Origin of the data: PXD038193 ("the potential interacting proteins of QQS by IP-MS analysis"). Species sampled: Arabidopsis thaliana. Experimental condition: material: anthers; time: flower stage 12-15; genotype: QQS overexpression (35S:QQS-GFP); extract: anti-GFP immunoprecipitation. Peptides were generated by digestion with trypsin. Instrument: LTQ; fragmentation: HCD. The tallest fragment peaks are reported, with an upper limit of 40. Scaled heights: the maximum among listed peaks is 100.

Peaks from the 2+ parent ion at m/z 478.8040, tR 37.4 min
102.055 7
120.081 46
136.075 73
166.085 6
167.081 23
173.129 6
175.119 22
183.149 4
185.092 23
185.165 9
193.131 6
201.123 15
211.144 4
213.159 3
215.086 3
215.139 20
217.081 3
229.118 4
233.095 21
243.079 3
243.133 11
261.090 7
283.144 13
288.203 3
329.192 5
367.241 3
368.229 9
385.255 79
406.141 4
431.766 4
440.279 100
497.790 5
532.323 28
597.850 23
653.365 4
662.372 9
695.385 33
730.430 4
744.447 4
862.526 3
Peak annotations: nothing assigned
Possible peptides: no reliable match